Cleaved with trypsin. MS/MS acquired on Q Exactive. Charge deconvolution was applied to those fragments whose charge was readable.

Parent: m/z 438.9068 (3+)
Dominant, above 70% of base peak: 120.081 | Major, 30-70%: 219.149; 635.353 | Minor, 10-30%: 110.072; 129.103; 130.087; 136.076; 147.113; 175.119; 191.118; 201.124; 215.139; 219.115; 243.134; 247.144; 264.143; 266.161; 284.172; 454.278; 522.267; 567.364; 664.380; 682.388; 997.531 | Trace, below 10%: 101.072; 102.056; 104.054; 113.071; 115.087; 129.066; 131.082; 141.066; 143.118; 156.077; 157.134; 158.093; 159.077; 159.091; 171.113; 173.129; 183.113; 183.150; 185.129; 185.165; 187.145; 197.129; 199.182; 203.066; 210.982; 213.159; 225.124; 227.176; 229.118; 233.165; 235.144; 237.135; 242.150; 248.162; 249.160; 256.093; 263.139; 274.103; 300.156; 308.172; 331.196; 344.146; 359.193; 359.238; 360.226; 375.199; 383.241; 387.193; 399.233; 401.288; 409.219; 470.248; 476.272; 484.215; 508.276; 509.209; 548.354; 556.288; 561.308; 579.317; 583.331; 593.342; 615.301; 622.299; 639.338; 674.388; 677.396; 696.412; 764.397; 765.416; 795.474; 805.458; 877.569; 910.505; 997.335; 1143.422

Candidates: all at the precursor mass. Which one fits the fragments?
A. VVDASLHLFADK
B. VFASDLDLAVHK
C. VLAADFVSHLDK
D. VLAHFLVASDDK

VFASDLDLAVHK, option B. Matching the b and y ions to the spectrum gives 1 for A, 10 for B, 3 for C and 2 for D.

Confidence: very high
Identified fragments: 120.081 -> imm(F), 219.149 -> a2, 129.103 -> y1-H2O, 284.172 -> y2, 110.072 -> imm(H), 682.388 -> y6, 997.531 -> y9, 147.113 -> y1, 130.087 -> y1-NH3, 454.278 -> y4, 664.380 -> y6-H2O, 567.364 -> y5, 266.161 -> y2-H2O, 247.144 -> b2, 795.474 -> y7, 256.093 -> int. ASD-H2O, 274.103 -> int. ASD, 383.241 -> y3, 910.505 -> y8, 308.172 -> int. AVH, 300.156 -> int. DLA, 344.146 -> int. DLD